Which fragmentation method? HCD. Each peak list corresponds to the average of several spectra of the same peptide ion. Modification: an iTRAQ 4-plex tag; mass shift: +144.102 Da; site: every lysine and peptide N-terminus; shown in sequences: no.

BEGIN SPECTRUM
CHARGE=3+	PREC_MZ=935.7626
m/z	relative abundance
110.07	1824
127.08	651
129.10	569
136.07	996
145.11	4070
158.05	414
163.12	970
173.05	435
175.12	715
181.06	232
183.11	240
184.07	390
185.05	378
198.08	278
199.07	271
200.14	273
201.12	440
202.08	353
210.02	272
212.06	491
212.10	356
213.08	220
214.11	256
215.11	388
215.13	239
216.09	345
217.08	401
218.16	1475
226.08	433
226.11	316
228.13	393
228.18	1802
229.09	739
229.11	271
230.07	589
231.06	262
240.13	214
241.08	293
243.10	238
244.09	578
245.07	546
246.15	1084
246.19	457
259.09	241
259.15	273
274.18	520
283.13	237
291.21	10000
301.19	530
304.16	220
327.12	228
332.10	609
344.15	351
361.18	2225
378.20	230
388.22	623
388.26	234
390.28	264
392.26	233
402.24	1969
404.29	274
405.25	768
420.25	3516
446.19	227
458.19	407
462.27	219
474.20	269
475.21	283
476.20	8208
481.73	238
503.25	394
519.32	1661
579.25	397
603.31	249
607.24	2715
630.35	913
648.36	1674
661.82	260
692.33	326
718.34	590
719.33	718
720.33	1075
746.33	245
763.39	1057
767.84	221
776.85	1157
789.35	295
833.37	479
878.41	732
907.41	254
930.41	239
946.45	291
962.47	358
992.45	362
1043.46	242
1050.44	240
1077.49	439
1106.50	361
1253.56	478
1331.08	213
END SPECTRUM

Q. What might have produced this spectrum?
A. TDDMLSNEKDDFNNDDEVEK, confident, 99%

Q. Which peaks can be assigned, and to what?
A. y1 = 291.21, y2 = 420.25, y3 = 519.32, y4 = 648.36, y5 = 763.39, y6 = 878.41, y7 = 992.45, y8 = 1106.50, y9 = 1253.56, y15^2+ = 1043.46, b1 = 246.15, b2 = 361.18, b3 = 476.20, b4 = 607.24, b5 = 720.33, b8 = 1050.44, b9^2+ = 661.82, b10^2+ = 719.33, b11^2+ = 776.85, b13^2+ = 907.41, y1-NH3 = 274.18, y2-H2O = 402.24, y4-H2O = 630.35, b3-H2O = 458.19, b6-H2O = 789.35, b11-H2O^2+ = 767.84, a1 = 218.16, a4 = 579.25, a5 = 692.33, LS-H2O internal = 183.11, SN-H2O internal = 184.07, LS internal = 201.12, SN internal = 202.08, NE-CO internal = 216.09, DE-CO internal = 217.08, NE-H2O internal = 226.08, NN internal = 229.09, EV internal = 229.11, ND internal = 230.07, DD internal = 231.06, NE internal = 244.09, DE internal = 245.07, KD internal = 388.22, MLSN internal = 446.19, KDD internal = 503.25, SNEK internal = 603.31, tag ion = 145.11

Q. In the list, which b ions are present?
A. b1, b2, b3, b4, b5, b8, b9, b10, b11 and b13.